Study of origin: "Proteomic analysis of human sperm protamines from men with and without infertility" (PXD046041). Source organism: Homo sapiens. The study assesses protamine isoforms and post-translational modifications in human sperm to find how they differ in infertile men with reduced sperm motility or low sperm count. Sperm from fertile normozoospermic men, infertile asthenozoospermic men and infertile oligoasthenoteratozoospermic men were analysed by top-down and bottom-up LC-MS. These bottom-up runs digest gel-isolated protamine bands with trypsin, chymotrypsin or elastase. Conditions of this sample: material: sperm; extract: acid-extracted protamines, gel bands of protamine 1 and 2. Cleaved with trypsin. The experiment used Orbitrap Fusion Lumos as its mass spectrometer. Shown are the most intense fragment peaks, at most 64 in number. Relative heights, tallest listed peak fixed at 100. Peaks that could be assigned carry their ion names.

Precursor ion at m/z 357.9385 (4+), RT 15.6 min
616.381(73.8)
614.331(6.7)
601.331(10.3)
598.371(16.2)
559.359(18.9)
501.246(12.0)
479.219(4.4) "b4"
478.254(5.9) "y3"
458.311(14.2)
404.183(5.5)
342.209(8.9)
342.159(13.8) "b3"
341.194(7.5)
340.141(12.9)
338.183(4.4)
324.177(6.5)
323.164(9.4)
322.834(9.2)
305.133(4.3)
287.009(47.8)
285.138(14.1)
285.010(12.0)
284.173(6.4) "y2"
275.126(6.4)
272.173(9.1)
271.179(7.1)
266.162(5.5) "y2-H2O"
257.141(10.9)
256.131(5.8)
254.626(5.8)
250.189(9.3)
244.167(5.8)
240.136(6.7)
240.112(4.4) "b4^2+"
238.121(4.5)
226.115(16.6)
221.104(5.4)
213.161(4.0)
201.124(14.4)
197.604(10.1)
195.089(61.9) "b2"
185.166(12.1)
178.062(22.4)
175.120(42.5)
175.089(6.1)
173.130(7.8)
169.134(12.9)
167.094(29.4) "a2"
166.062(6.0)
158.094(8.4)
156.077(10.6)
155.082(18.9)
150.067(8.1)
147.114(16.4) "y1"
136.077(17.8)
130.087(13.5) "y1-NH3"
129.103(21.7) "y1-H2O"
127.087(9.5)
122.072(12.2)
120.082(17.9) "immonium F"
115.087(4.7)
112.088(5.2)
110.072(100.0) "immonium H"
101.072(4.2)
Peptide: GHFHM(ox)IVIH(cam)HK
Match probability: 0.60
Other candidates: GHFHM(ox)IVIHH(cam)K (prob. 0.05); another sequence or form (prob. 0.35)
Observed mass: 1427.725 Da